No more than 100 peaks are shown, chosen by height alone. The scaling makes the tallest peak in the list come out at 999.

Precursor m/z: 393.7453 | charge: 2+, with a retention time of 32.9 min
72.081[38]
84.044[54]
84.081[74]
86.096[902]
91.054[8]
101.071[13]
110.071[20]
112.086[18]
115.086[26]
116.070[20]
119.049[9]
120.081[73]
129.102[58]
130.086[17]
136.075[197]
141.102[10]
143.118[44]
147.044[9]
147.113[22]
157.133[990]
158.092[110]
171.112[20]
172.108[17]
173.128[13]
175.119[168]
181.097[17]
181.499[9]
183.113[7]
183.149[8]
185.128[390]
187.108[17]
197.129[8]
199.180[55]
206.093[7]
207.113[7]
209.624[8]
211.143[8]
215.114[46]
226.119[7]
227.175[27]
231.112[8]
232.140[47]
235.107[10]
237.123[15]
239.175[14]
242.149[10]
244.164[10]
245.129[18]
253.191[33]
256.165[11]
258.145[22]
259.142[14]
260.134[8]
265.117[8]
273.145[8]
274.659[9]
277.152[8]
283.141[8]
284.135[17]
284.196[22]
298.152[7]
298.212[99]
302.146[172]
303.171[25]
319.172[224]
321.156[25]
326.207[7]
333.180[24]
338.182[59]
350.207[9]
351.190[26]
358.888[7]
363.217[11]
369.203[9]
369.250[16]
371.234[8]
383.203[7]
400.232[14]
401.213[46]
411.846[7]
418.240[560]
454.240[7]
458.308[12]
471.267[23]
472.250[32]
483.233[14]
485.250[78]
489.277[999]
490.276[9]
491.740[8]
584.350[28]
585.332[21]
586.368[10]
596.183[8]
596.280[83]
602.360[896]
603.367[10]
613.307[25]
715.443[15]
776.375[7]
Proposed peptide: ALLAVSGR
Match confidence: near certain, 99%
Chemical formula: C34H63N11O10
Monoisotopic mass: 785.4759 Da
Backbone bonds with an ion: 7 of 7
Source protein: dihydrolipoyl dehydrogenase (KIW84_014401, A0A9D5BN91)
Location: 180-187
Taxon: Pisum sativum
Observed mass: 785.476 Da
Order not shown by the fragments: none
Annotation: 72.081 -> V immonium, 86.096 -> L/I immonium, 112.086 -> R-NH3 immonium, 143.118 -> internal-AV-CO, 157.133 -> a2, 158.092 -> y1-NH3, 171.112 -> internal-AV, 175.119 -> y1, 185.128 -> b2, 187.108 -> internal-VS, 199.180 -> internal-LL-CO, 209.624 -> y4 2+, 215.114 -> y2-NH3, 227.175 -> internal-LL, 232.140 -> y2, 258.145 -> internal-AVS, 284.196 -> internal-LAV, 298.212 -> b3, 302.146 -> y3-NH3, 319.172 -> y3, 369.250 -> b4, 400.232 -> y4-H2O, 401.213 -> y4-NH3, 418.240 -> y4, 471.267 -> y5-H2O, 472.250 -> y5-NH3, 489.277 -> y5, 490.276 -> y5 isotope, 584.350 -> y6-H2O, 585.332 -> y6-NH3, 602.360 -> y6, 603.367 -> y6 isotope, 715.443 -> y7

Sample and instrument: The sample comes from Lathyrus oleraceus. Recorded for this sample: material: chloroplast membrane fraction; extract: sucrose gradient membrane fraction, in-gel tryptic digest. Proteins were subjected to digestion with trypsin. Acquisition was done on Orbitrap Eclipse.